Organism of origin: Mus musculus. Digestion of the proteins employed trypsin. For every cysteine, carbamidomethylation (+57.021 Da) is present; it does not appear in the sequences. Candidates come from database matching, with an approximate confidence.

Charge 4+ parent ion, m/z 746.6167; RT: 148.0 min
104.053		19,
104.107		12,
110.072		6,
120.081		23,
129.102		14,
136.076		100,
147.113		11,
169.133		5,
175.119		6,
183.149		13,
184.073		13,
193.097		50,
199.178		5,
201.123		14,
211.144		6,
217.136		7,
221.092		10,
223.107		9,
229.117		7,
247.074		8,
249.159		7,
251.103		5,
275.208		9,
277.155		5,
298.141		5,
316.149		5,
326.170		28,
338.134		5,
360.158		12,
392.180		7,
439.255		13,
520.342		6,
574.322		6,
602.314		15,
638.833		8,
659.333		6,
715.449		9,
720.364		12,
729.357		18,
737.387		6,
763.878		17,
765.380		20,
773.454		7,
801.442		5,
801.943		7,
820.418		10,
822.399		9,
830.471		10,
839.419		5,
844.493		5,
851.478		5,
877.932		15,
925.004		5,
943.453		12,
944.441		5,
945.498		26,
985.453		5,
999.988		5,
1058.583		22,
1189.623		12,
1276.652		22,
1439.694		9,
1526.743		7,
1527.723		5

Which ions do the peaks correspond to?
ion	m/z
imm Y	136.076
a2	193.097
internal PID	326.170
y8	945.498
y9	1058.583
y11	1276.652
internal PIDLYY	765.380
imm M	104.053
y13^2	763.878
y15^2	877.932
internal PIDLY	602.314
y1-18	129.102
internal LS	201.123
internal PI-28	183.149
internal PIDL	439.255
y12^2	720.364
y16^2	943.453
internal LMD	360.158
y10	1189.623
y1	147.113
y14^2	820.418
y7	830.471
b2	221.092
y2	275.208
internal SY-28	223.107
y6	715.449
b7	822.399
internal MD	247.074
y11^2	638.833
internal ID	229.117
internal DLY	392.180
internal LY-28	249.159
y13	1526.743
internal PI	211.144
b6	659.333
y17^2	999.988
internal SYS	338.134
internal DLS-18	298.141
b8	985.453
internal DLS	316.149
internal LY	277.155
internal SY	251.103

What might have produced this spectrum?
GYPIDLYYLMDLSYSMLDDLNNVKK
Reliability: near certain, 99%
Other candidates: -